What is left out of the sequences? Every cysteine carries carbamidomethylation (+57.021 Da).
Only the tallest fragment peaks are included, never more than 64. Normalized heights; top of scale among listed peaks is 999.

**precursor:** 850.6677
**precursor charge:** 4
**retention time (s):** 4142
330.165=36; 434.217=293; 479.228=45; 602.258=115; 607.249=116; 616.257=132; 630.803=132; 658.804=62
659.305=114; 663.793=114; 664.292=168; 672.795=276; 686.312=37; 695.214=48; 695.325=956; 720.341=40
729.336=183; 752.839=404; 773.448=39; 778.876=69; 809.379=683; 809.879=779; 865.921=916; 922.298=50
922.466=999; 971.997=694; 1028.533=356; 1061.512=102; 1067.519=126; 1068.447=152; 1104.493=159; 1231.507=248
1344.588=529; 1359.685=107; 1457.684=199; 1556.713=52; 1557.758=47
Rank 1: SIETNHPECYLIVLLIDERPEEVTDMQR - near certain, 99%
Calculated monoisotopic mass: 3398.6486 Da; Error: -2.0 ppm; Bond coverage: 14 of 27; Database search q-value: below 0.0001; Protein match: Transcription termination factor Rho (rho, A0A0H3CG88); Position in protein: 253-280; Neutral mass: 3398.642 Da; Residues whose order the peaks leave open: S1-E3, T4-H6, P7-C9, P20-D25, M26-R28
Interpreted peaks: 330.165 [b(3)], 434.217 [y(3)], 607.249 [b(10)-H2O++], 616.257 [b(10)++], 630.803 [y(10)++], 663.793 [b(11)-H2O++], 664.292 [b(11)-H2O++ 13C], 672.795 [b(11)++], 686.312 [y(11)-H2O++], 695.325 [y(11)++], 720.341 [b(12)-H2O++], 729.336 [b(12)++], 752.839 [y(12)++], 778.876 [b(13)++], 809.379 [y(13)++], 809.879 [y(13)++ 13C], 865.921 [y(14)++], 922.466 [y(15)++], 971.997 [y(16)++], 1028.533 [y(17)++], 1068.447 [b(9)], 1104.493 [y(9)], 1231.507 [b(10)], 1344.588 [b(11)], 1359.685 [y(22)++], 1457.684 [b(12)]

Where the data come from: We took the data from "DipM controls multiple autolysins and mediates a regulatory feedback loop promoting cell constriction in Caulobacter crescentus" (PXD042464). Sampled organism(s): Caulobacter vibrioides. Conditions of this sample: strain: NA1000 derivative; material: cells; extract: anti-FLAG co-immunoprecipitation after formaldehyde crosslinking. Peptides were produced with trypsin as the protease. Instrument: Q Exactive Plus (fragmentation by HCD).